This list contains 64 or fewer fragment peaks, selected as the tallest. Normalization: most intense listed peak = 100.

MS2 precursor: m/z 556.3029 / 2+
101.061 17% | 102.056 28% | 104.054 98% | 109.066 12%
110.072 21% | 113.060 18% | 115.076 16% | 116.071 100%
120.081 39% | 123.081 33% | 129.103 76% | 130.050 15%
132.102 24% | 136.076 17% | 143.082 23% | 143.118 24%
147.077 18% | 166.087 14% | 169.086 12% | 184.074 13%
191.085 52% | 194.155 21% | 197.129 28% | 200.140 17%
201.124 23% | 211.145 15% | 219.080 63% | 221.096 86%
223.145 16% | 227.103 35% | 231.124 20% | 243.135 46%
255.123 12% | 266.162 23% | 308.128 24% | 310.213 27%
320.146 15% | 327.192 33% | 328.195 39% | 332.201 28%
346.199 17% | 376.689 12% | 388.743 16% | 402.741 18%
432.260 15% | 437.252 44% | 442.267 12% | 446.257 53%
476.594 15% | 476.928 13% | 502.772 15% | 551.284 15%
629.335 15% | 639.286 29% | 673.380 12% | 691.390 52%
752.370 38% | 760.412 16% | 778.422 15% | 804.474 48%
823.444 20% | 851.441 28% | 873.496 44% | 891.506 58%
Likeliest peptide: KHTGPGILSMA, probability 75%; alternatively KHTGPGLLSMA, probability 15%
Measured neutral mass: 1110.591 Da
Fragment annotation (best match):
  104.05 immonium M
  110.07 immonium H
  221.10 y2+
  266.16 b2+
  308.13 y3+
  346.20 b7++
  402.74 b8++
  437.25 b9-H2O++
  446.26 b9++
  502.77 b10-H2O++
  673.38 b7-H2O+
  691.39 b7+
  804.47 b8+
  873.50 b9-H2O+
  891.51 b9+

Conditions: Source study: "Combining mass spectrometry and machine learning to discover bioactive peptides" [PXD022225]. Taxon: Mus musculus. Sample conditions: material: brain; strain: C57BL/KS; genotype: Lepr db/+; health: lean control; time: age 15 weeks. No enzymatic digestion preceded the measurement of these peptides. Tandem mass spectra were obtained by HCD.